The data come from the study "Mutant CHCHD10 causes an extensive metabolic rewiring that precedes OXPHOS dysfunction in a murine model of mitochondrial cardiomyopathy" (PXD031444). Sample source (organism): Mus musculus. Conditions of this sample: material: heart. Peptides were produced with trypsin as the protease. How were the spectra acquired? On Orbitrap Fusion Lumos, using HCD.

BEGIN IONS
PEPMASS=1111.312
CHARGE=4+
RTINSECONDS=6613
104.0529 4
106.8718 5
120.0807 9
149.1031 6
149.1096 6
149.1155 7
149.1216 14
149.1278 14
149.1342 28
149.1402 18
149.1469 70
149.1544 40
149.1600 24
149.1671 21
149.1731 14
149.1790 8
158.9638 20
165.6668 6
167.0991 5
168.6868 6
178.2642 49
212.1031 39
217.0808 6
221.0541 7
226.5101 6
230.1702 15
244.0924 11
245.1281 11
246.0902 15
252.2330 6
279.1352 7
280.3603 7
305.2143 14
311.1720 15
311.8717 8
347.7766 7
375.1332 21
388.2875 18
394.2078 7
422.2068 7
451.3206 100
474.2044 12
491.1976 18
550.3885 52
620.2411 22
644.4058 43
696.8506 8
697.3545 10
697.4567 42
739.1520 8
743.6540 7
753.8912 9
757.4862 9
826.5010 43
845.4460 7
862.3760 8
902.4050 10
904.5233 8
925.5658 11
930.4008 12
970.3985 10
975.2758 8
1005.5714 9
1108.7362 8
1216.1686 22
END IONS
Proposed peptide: MNEVGFYEPFMDEPNVIPNK(+304.21)PYTEEELVEFVK(+304.21) (confidence 0.90)
PTMs: a TMTpro tag on K20 and a TMTpro tag on K32
Chemical formula: C192[13C]14H307N39[15N]4O61S2
Theoretical neutral mass: 4441.2035 Da
Matched intensity: 42%
Bond coverage: 10 of 31
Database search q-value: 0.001
Source protein: Calsequestrin-2 (Casq2, O09161)
Species: Mus musculus
Neutral mass: 4441.219 Da
Order taken from the database: M1-N2, G5-E8, P9-P21, Y22-L27
What each peak is: 104.0529: M immonium, 120.0807: F immonium, 246.0902: b2, 305.2143: whole tag, 311.1720: PNV internal, 375.1332: b3, 451.3206: y1, 474.2044: b4, 491.1976: PFMD internal, 550.3885: y2, 620.2411: PFMDE internal, 644.4058: PNK(+304.21) internal, 697.4567: y3, 757.4862: IPNK(+304.21) internal, 826.5010: y4, 845.4460: y11^2+, 904.5233: PNK(+304.21)PY internal, 925.5658: y5, 970.3985: b8, 1005.5714: PNK(+304.21)PYT internal